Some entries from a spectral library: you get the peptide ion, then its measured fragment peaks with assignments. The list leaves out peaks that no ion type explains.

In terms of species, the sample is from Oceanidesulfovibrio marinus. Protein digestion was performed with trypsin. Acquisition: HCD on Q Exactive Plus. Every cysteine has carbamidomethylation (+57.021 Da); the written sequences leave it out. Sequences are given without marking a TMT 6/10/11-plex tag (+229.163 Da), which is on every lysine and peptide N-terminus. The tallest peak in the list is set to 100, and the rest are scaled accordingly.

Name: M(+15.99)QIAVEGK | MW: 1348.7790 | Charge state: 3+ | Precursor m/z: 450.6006
102.055|18 [Imm-E]
104.053|15 [Imm-M]
217.152|12 [y2 2+]
230.170|58 [tag ion]
272.667|12 [y3-H2O 2+]
376.275|71 [y1]
377.206|12 [b1]
433.296|100 [y2]
505.263|52 [b2]
544.329|12 [y3-H2O]
554.349|10 [b3-CH4SO]
562.339|72 [y3]
618.349|33 [b3]
625.387|18 [b4-CH4SO]
661.407|37 [y4]
689.384|54 [b4]
Confidence: very high, 99%

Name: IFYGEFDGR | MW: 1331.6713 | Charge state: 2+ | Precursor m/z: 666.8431
102.055|5 [Imm-E]
112.087|6 [Imm-R-NH3]
120.081|8 [Imm-F]
158.092|12 [y1-NH3]
175.119|44 [y1]
215.114|7 [y2-NH3]
230.170|66 [tag ion]
232.140|100 [y2]
315.259|11 [a1]
343.253|22 [b1]
462.326|6 [a2]
490.322|31 [b2]
494.234|6 [y4]
839.451|12 [b5]
990.433|10 [y8]
1101.544|25 [b7]
Confidence: very high, 99%

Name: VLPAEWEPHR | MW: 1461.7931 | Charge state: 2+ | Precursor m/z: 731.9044
110.071|19 [Imm-H]
175.119|67 [y1]
230.170|100 [tag ion]
235.118|8 [internal PH]
301.243|35 [a1]
329.238|90 [b1]
392.203|18 [y3-NH3]
409.230|64 [y3]
414.327|10 [a2]
442.322|77 [b2]
723.392|15 [parent-NH3 2+]
724.351|20 [y5]
739.454|18 [b5]
1021.484|59 [y8]
1054.573|34 [b7]
1134.566|29 [y9]
1288.685|8 [b9]
Confidence: very high, 99%

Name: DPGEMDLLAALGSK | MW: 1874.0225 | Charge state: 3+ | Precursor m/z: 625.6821
104.053|6 [Imm-M]
157.133|6 [internal LA-CO]
185.128|7 [internal LA]
230.170|20 [tag ion]
247.074|15 [internal MD]
345.195|8 [b1]
376.275|30 [y1]
463.307|29 [y2]
520.328|100 [y3]
628.313|19 [b4]
633.412|23 [y4]
704.449|13 [y5]
775.484|9 [y6]
874.380|44 [b6]
987.465|38 [b7]
Confidence: very high, 99%

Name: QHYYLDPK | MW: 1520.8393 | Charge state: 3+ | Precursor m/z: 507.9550
110.071|18 [Imm-H]
136.076|100 [Imm-Y]
230.170|29 [tag ion]
237.168|18 [y2 2+]
248.147|15 [b2 2+]
299.138|7 [internal YY-CO]
327.134|5 [internal YY]
329.678|41 [b3 2+]
358.228|11 [b1]
376.275|44 [y1]
411.210|17 [b4 2+]
467.293|6 [a2]
473.328|97 [y2]
495.287|54 [b2]
525.265|8 [b6 2+]
588.358|9 [y3]
658.350|17 [b3]
Confidence: very high, 99%